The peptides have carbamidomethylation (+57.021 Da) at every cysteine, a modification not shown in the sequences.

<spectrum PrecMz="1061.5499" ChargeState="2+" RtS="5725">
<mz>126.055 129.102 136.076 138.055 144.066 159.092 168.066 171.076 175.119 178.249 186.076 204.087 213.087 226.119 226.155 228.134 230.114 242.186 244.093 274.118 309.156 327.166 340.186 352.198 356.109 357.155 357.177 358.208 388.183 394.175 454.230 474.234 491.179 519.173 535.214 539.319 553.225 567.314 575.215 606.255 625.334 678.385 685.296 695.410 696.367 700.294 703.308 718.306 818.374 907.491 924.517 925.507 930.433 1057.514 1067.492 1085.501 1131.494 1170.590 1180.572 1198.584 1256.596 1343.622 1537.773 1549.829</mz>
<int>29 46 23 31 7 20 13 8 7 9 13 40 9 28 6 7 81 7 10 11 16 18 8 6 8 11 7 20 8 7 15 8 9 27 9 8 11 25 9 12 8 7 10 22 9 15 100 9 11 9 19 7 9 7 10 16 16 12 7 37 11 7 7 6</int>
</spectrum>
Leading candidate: WSTQASSVTHLPIENLKPN [fairly high]
PTMs: none
Molecular formula: C94H148N26O30
Calculated monoisotopic mass: 2121.0855 Da
Error: -0.1 ppm
Share of listed intensity explained: 37%
Bonds covered: 6 of 18
From protein: Fibronectin type III domain-containing protein 1 (FNDC1, Q4ZHG4)
Residues whose order the peaks leave open: W1-S2, T3-H10, P12-E14, N15-L16, P18-N19
Identified fragments:
159.092  immonium W
213.087  y(2)-NH3
230.114  y(2)
274.118  b(2)
340.186  internal PIE
352.198  internal THL
357.155  b(3)-H2O
357.177  internal IEN
358.208  y(3)
388.183  internal STQA
454.230  internal PIEN
567.314  internal PIENL
695.410  internal PIENLK
696.367  y(6)-H2O
907.491  y(8)-NH3
924.517  y(8)
930.433  b(9)-H2O
1067.492  b(10)-H2O
1085.501  b(10)
1170.590  a(11)
1180.572  b(11)-H2O
1198.584  b(11)
1537.773  b(14)

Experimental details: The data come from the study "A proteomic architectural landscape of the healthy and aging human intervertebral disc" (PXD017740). Organism of origin: Homo sapiens. Conditions of this sample: material: intervertebral disc; extract: 4M guanidine hydrochloride extract, tryptic peptides; fraction: high pH reversed-phase fraction 2. Proteins were proteolysed with trypsin. Spectra were acquired by HCD fragmentation; the instrument was Orbitrap Fusion Lumos.